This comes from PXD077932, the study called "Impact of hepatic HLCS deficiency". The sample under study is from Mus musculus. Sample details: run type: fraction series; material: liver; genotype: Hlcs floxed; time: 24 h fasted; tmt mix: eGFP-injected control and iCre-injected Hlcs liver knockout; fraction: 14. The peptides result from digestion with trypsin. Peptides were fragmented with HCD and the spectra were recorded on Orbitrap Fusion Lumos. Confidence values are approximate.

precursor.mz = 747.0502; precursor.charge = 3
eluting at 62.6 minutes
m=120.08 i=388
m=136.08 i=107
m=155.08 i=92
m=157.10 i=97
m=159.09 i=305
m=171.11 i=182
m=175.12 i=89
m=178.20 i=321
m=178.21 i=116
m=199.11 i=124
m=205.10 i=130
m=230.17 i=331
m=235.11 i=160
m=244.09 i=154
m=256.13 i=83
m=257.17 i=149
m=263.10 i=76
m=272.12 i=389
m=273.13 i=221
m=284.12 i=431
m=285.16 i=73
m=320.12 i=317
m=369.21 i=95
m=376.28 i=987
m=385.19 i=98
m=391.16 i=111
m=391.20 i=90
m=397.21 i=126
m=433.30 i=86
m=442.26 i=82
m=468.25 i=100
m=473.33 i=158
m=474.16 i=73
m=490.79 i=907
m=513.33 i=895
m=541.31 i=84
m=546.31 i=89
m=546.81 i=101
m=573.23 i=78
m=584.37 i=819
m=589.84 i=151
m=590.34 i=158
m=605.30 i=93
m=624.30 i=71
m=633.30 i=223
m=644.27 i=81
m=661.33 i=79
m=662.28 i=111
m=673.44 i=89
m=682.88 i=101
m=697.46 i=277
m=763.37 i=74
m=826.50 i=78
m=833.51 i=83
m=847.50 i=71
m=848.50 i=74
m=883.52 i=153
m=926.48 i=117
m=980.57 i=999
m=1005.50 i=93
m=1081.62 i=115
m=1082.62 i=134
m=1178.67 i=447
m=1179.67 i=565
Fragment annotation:
y1 +K[TMT6plex]: 376.28
y2 +H: 513.33
y2++: 257.17
y3 +A: 584.37
y4 +I: 697.46
y5 +E: 826.50
y6 +G: 883.52
y6++: 442.26
y7 +P: 980.57
y7++: 490.79
y8 +T: 1081.62
y8++: 541.31
y9 +P: 1178.67
y9++: 589.84
y10++ +W: 682.88
b2 +VG: 157.10
b3 +D: 272.12
b7: 662.28
b6-H2O: 573.23
b7-H2O: 644.27
int(PG): 155.08
int(AV): 171.11
int(PT): 199.11
int(FG): 205.10
int(DF-CO): 235.11
int(GDA): 244.09
int(TPG): 256.13
int(DF): 263.10
int(PGE): 284.12
int(AVN): 285.16
int(GDF): 320.12
int(WPT): 385.19
int(FGDA): 391.16
int(PGEI): 397.21
int(PGEIA): 468.25
int(PGEIAH): 605.30
immonium F: 120.08
immonium W: 159.09
cleaved tag: 230.17
y9++ 13C: 590.34
y8 13C: 1082.62
y9 13C: 1179.67
Sequence: VGDFGDAVNWPTPGEIAHK[TMT6plex], 99%
Mods: a TMT 6/10/11-plex tag on K19
Elemental formula: C99[13C]4H152N25[15N]O30
Theoretical neutral mass: 2238.1272 Da
Precursor mass error: +0.7 ppm
Explained intensity: 82%
Bond coverage: 13 of 18
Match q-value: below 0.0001
Source protein: La-related protein 1 (Larp1, Q6ZQ58)
Measured neutral mass: 2238.129 Da